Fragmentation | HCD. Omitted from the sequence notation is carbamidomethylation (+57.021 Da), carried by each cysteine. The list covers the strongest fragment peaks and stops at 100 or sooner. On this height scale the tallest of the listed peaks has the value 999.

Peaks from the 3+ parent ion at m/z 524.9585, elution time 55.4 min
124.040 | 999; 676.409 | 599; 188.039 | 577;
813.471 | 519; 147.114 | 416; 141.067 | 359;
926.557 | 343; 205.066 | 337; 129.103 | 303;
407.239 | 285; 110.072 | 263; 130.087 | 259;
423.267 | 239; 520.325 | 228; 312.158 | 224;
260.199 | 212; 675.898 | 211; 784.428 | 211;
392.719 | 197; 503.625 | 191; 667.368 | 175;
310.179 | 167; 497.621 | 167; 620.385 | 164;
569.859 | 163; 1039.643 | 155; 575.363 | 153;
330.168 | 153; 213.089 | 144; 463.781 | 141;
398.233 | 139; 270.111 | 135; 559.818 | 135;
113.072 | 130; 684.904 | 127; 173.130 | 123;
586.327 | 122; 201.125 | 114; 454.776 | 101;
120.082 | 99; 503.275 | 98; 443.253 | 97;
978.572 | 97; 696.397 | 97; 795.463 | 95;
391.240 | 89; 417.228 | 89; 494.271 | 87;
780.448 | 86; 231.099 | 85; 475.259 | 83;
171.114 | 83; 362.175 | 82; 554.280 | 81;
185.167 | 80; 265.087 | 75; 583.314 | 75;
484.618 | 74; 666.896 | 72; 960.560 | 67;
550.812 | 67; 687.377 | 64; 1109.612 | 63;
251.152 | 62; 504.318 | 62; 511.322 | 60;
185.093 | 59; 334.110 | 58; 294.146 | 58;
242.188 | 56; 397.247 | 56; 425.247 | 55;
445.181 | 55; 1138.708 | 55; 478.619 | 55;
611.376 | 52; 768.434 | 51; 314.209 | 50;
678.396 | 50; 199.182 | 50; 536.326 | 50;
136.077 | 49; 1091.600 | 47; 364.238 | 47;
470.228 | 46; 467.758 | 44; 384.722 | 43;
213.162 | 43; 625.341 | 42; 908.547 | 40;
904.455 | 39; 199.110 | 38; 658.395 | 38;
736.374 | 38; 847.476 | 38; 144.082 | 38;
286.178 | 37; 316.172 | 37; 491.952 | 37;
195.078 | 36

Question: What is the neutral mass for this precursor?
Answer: First m/z − 1.00728, then × 3: 1571.854 Da.

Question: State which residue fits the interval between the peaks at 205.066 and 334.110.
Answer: Taking the difference yields 129.044, in agreement with glutamate (E), residue mass 129.043.

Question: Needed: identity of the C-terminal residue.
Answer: Lysine [K].

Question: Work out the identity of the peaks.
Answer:
| m/z | ion |
|---|---|
| 147.11 | y1 |
| 260.20 | y2 |
| 391.24 | y3 |
| 575.36 | y5 |
| 676.41 | y6 |
| 813.47 | y7 |
| 407.24 | y7^2 |
| 926.56 | y8 |
| 463.78 | y8^2 |
| 1039.64 | y9 |
| 520.33 | y9^2 |
| 1138.71 | y10 |
| 569.86 | y10^2 |
| 620.39 | y11^2 |
| 684.90 | y12^2 |
| 205.07 | b2 |
| 334.11 | b3 |
| 129.10 | y1-18 |
| 130.09 | y1-17 |
| 242.19 | y2-18 |
| 658.40 | y6-18 |
| 795.46 | y7-18 |
| 398.23 | y7-18^2 |
| 908.55 | y8-18 |
| 454.78 | y8-18^2 |
| 511.32 | y9-18^2 |
| 611.38 | y11-18^2 |
| 675.90 | y12-18^2 |
| 141.07 | b2-64 |
| 270.11 | b3-64 |
| 470.23 | b5-64 |
| 583.31 | b6-64 |
| 696.40 | b7-64 |
| 503.63 | parent-64^3 |
| 286.18 | TAL internal |
| 312.16 | ETV-18 internal |
| 314.21 | TVI internal |
| 316.17 | ALM internal |
| 330.17 | ETV internal |
| 364.24 | ILH internal |
| 443.25 | ETVI internal |
| 110.07 | Imm-H |

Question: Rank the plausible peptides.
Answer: GM[Oxidation]ETVILHTALMLK
Confidence: secure

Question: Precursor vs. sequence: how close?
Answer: The calculated m/z comes out at 524.9545, for an error of +7.7 ppm.

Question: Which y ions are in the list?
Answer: y1, y2, y3, y5, y6, y7, y8, y9, y10, y11 and y12.

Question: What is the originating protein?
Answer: DENN domain-containing protein 10 (DENND10, Q8TCE6), residues 167 to 180; the same sequence is also encoded elsewhere (other genes: 1).

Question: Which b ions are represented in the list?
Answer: b2 and b3.